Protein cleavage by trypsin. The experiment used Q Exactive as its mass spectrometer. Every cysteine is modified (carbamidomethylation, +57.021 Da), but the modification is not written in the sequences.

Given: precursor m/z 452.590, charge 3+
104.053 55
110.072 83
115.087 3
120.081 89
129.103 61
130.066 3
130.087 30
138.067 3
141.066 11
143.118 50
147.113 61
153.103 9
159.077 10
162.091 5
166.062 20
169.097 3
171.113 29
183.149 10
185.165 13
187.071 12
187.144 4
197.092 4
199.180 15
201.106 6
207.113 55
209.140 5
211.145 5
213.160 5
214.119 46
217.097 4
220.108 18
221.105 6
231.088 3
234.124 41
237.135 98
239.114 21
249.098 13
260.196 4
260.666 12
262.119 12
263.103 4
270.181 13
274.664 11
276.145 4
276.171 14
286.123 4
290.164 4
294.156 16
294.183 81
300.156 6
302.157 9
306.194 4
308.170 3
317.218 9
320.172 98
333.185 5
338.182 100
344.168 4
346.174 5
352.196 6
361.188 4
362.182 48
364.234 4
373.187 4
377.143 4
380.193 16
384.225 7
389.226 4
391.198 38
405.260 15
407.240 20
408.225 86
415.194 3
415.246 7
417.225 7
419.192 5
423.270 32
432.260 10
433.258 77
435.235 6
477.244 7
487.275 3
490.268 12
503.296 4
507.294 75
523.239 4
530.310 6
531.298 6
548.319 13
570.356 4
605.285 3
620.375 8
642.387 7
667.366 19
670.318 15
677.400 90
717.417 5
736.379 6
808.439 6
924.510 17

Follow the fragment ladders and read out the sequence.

Precursor: m/z 452.590; charge: 3+; neutral mass: 1354.748 Da.

In the y series, reading runs from the C-terminus and begins at water plus a proton (19.018):
y1 147.113: +128.095 = K
y2 294.183: +147.070 = F
y3 408.225: +114.042 = N
y4 507.294: +99.069 = V
y5 620.375: +113.081 = L/I
y6 677.400: +57.025 = G
y7 808.439: +131.039 = M
End of the y ladder to MH+: 547.32 = a gap, not read here

b ladder from the N-terminus, baseline proton = 1.007:
b2 237.135: +236.128 = a gap that could be H + V
b3 338.182: +101.047 = T
b5 548.319: +210.137 = a gap that could be L/I + P
b7 736.379: +188.060 = a gap that could be G + M, or S + T

Reading, N- to C-terminus: [gap 236.128]T[gap 210.137]MGLVNFK (unresolved stretches are given as masses). L is written for L/I.

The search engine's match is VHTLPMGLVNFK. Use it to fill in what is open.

Gap 236.128 -> VH (236.127)
Gap 210.137 -> LP (210.137)
The peptide's calculated mass is 1354.743 Da.

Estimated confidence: 98%
Peak annotations:
immonium M	104.053
immonium H	110.072
immonium F	120.081
y1-18	129.103
y1-17	130.087
GL-28 internal	143.118
y1	147.113
GL internal	171.113
LP-28 internal	183.149
LV-28 internal	185.165
a2	209.140
LP internal	211.145
LV internal	213.160
VN internal	214.119
HT-18 internal	221.105
NF-28 internal	234.124
b2	237.135
HT internal	239.114
NF internal	262.119
GLV internal	270.181
b5(2+)	274.664
y2-18	276.171
PMG internal	286.123
y2	294.183
b3-18	320.172
b3	338.182
HTL internal	352.196
VNF internal	361.188
GLVN internal	384.225
y3-17	391.198
y3	408.225
b4-18	433.258
y4-17	490.268
y4	507.294
b5-18	530.310
b5	548.319
y5	620.375
y6	677.400
b7	736.379
y7	808.439